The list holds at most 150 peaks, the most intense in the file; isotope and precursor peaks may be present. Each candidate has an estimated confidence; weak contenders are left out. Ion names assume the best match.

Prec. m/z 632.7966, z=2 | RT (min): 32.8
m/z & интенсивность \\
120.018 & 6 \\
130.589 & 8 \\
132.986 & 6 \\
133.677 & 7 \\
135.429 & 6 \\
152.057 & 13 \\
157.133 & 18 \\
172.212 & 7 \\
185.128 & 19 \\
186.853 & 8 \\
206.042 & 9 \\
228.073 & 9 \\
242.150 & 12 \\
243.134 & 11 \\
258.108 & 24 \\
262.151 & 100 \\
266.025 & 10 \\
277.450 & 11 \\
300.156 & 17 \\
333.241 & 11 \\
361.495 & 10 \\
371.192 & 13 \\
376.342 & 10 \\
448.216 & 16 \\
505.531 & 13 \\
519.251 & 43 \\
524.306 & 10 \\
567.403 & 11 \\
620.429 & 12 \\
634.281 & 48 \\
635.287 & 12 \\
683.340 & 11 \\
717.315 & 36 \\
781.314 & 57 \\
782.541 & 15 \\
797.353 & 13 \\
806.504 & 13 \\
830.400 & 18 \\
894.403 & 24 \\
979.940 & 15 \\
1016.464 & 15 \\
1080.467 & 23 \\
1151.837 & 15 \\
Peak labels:
m/z 262.151: y2 +SR
m/z 448.216: y4 +AD
m/z 519.251: y5 +A
m/z 781.314: y7 +M(+15.99)D
m/z 894.403: y8 +L
m/z 1080.467: y10 +GE
m/z 185.128: b2 +LA
m/z 242.150: b3 +G
m/z 371.192: b4 +E
m/z 717.315: y7-CH4SO
m/z 830.400: y8-CH4SO
m/z 1016.464: y10-CH4SO
m/z 157.133: a2
m/z 243.134: int(EL)
m/z 258.108: int(AGE)
m/z 300.156: int(GEL)
Candidate: LAGELM(+15.99)DAADSR
P(correct): 0.99
Modifications: oxidation on M6 | Theoretical neutral mass: 1263.5765 Da | Share of listed intensity explained: 58% | Backbone bonds with an ion: 7 of 11 | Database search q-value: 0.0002 | Protein: Small ribosomal subunit protein uS7 (rpsG, A0A2K8UDT4) | Protein positions: 120-131 | Order not shown by the fragments: L1-A2, M6-D7, A9-D10, S11-R12

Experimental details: Taxonomy: Candidatus Thiodictyon syntrophicum str. Cad16. The sample: strain: Cad16T; genome: GCA_002813775.1; material: cells from in situ dialysis bag culture; medium: autotrophic Pfennig's medium II; setting: Lake Cadagno chemocline, in situ. Cleavage enzyme: trypsin. Precursors were fragmented using HCD; instrument: Q Exactive.